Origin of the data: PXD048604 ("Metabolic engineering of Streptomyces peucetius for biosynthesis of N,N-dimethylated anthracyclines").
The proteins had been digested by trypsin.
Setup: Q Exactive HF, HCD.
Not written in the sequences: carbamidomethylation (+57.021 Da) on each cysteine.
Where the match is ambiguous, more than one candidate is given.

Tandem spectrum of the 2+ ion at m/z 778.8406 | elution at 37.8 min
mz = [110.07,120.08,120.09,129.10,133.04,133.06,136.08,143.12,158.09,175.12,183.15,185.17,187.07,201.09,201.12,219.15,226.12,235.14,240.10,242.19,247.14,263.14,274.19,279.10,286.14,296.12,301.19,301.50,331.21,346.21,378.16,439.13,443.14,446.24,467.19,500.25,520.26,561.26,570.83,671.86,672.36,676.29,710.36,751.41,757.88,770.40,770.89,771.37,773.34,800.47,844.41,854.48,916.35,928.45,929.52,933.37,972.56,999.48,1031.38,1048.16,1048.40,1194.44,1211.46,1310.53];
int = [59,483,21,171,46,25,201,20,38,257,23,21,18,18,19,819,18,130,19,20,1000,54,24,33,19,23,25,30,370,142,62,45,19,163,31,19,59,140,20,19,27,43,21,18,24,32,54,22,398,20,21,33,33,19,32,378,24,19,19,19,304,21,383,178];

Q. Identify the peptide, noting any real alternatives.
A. VFVYDCPDDDGVR (prob. 99%)

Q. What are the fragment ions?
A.
- y1, 175.12
- y2, 274.19
- y3, 331.21
- y4, 446.24
- y5, 561.26
- y6, 676.29
- y7, 773.34
- y8, 933.37
- y8++, 467.19
- y9, 1048.40
- y10, 1211.46
- y11, 1310.53
- b2, 247.14
- b3, 346.21
- y1-NH3, 158.09
- y8-NH3, 916.35
- y9-NH3, 1031.38
- y10-NH3, 1194.44
- a2, 219.15
- internal VY-CO, 235.14
- internal VY, 263.14
- internal YD, 279.10
- internal VYD, 378.16
- internal YDC, 439.13
- internal PDDD, 443.14
- F immonium, 120.08
- C(cam) immonium, 133.04
- Y immonium, 136.08

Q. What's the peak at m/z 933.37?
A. m/z 933.37 is identified as y8, representing the last 8 residues (CPDDDGVR), charge 1+.

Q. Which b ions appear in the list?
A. b2 and b3.

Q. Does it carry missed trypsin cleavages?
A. None were missed.

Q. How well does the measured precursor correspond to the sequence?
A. Calculated m/z 778.8379 implies an error of +3.4 ppm.